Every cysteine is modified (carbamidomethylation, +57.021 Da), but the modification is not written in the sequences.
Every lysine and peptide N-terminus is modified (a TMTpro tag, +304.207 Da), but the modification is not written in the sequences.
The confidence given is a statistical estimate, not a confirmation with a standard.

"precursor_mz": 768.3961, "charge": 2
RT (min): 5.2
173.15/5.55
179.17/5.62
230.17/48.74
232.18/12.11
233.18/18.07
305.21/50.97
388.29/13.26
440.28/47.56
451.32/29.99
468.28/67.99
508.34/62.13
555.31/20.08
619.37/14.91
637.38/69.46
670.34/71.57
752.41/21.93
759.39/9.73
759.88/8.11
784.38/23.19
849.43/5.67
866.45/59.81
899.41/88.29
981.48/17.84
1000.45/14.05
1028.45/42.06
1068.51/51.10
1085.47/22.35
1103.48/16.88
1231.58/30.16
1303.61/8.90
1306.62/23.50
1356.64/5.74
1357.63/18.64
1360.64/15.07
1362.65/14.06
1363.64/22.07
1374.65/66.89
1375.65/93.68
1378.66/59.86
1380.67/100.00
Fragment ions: 451.32 (y1 +K), 508.34 (y2 +G), 637.38 (y3 +E), 752.41 (y4 +D), 866.45 (y5 +N), 981.48 (y6 +D), 1068.51 (y7 +S), 468.28 (b1 +Y), 555.31 (b2 +S), 670.34 (b3 +D), 784.38 (b4 +N), 899.41 (b5 +D), 1028.45 (b6 +E), 1085.47 (b7 +G), 619.37 (y3-18), 849.43 (y5-17), 440.28 (a1), 1000.45 (a6), 759.39 (precursor-18^2+), 759.88 (precursor-17^2+), 305.21 (whole tag)
ID: YSDNDEGK 0.99
Chemical formula: C53[13C]14H104N12[15N]4O24
Calculated mass: 1534.7760 Da
Intensity explained: 58%
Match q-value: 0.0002
Protein's organism: Mus musculus
Residues whose order the peaks leave open: none

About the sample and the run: The sample originates from Mus musculus. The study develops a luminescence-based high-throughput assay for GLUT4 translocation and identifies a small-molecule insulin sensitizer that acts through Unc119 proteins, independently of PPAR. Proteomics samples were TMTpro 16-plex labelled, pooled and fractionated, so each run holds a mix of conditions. Reduction, alkylation, SP3 cleanup, trypsin/Lys-C digestion, TMTpro-16plex labelling, pooling, basic pH reverse-phase fractionation (24 fractions, 12 analysed), stage-tip desalting, LC-MS/MS on Orbitrap Eclipse. Experimental condition: multiplex: pooled TMTpro-16plex channels of mixed experimental conditions. The protease used was trypsin. Spectra from Orbitrap Eclipse, fragmentation method HCD.